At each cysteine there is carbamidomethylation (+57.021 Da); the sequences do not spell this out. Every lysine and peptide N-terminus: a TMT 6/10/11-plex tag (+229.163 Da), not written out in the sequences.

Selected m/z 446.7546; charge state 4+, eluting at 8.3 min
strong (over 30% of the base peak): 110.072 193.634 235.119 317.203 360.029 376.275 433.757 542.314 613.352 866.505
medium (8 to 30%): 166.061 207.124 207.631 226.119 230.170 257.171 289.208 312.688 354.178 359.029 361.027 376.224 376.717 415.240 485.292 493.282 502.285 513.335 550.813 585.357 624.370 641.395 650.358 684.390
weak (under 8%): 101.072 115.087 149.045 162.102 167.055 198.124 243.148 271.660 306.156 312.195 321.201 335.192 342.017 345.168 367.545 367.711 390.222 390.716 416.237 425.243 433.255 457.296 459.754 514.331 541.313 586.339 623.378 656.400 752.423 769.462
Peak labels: Imm-Q = 101.072; Imm-H = 110.072; int(PQ-CO) = 198.124; int(PH-CO) = 207.124; int(PQ) = 226.119; cleaved tag = 230.170; int(PH) = 235.119; y(2)++ = 257.171; a(1) = 289.208; int(APH) = 306.156; y(3)-NH3++ = 312.688; b(1) = 317.203; y(3)++ = 321.201; y(6)+++ = 335.192; int(PQQ) = 354.178; y(7)+++ = 367.545; y(1) = 376.275; y(4)-NH3++ = 376.717; y(5)-NH3++ = 425.243; y(5)++ = 433.757; a(3) = 457.296; b(8)++ = 459.754; b(3) = 485.292; y(6)++ = 502.285; y(2) = 513.335; b(4) = 542.314; y(7)++ = 550.813; a(5) = 585.357; b(5) = 613.352; y(3)-NH3 = 624.370; y(3) = 641.395; y(10)++ = 650.358; b(6) = 684.390; y(4)-NH3 = 752.423; y(5) = 866.505
Assignment: SPAGAAPHPQQHK [0.99]
Calculated mass: 1782.9895 Da
Precursor mass error: -0.1 ppm
Matched intensity: 74%
Cleavages seen: 10 of 12
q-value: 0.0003
Source protein: M-phase specific PLK1 interacting protein (MPLKIP, A0A8V0YX85)
Location: 97-109
Protein's organism: Gallus gallus
Measured neutral mass: 1782.989 Da

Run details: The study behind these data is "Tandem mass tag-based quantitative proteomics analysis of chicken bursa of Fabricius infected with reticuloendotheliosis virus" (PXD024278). In terms of species, the sample is from Gallus gallus. Proteins were digested with trypsin. The mass spectrometer used was Q Exactive Plus, with HCD as the fragmentation method.